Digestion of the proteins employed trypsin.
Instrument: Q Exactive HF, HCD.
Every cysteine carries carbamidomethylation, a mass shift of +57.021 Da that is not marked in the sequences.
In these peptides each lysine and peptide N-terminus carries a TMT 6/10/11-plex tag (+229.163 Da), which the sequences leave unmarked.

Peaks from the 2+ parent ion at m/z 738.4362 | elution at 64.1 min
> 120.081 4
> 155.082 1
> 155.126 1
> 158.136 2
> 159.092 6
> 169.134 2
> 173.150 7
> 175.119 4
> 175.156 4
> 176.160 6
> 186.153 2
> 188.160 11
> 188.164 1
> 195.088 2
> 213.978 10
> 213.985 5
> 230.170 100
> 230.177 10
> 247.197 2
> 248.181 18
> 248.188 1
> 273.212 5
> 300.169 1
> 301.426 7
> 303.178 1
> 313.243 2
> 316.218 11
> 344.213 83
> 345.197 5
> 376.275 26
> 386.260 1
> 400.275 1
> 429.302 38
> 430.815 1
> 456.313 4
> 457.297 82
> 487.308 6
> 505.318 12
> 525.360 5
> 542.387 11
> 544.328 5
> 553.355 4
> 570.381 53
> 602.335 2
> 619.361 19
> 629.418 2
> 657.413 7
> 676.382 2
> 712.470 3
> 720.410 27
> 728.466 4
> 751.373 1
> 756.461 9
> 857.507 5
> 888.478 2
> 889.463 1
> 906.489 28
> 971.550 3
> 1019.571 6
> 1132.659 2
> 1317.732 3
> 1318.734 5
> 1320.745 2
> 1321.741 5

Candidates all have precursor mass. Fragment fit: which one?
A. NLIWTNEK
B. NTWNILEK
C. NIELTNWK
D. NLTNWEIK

Option A.

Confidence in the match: 99%
Annotation:
159.092 → imm. W
230.170 → intact tag
300.169 → int(IW)
316.218 → a1
344.213 → b1
376.275 → y1
429.302 → a2
457.297 → b2
487.308 → y2-H2O
505.318 → y2
542.387 → a3
553.355 → b3-NH3
570.381 → b3
602.335 → y3-NH3
619.361 → y3
720.410 → y4
728.466 → a4
756.461 → b4
857.507 → b5
888.478 → y5-H2O
889.463 → y5-NH3
906.489 → y5
971.550 → b6
1019.571 → y6
1132.659 → y7